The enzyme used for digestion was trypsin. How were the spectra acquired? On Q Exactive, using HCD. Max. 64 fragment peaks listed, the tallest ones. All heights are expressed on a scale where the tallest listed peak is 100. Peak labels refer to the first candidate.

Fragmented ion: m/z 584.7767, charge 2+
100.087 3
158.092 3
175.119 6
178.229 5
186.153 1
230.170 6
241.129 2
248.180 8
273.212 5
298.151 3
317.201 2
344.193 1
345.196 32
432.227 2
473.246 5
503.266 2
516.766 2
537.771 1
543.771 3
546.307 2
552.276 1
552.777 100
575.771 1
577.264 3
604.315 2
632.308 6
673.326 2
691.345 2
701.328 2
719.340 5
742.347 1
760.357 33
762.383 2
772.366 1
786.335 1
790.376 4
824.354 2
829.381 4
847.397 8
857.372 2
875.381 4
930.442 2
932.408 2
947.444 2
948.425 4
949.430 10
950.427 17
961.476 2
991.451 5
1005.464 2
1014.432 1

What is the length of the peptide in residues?
It has 9 residues.

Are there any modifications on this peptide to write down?
Yes, it has a TMT 6/10/11-plex tag on the N-terminus, deamidation on N1 and oxidation on M8.

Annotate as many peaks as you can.
y1-NH3 158.09, y1 175.12, intact tag 230.17, a1 317.20, b1 345.20, b2 432.23, y5-CH4SO 473.25, b3 503.27, prec-CH4SO 2+ 552.78, prec-H2O 2+ 575.77, a4 604.32, b4 632.31, y7-CH4SO 673.33, a5 691.35, b5-H2O 701.33, b5 719.34, y8-CH4SO 760.36, a6 762.38, b6-H2O 772.37, b6 790.38, y8 824.35, b7-H2O 829.38, b7 847.40

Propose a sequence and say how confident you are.
(+229.16)-N(+0.98)SAESAGM(+15.99)R - firm, 99%

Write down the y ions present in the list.
y1 and y8.

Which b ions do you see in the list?
b1, b2, b3, b4, b5, b6 and b7.

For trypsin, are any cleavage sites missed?
No site was missed.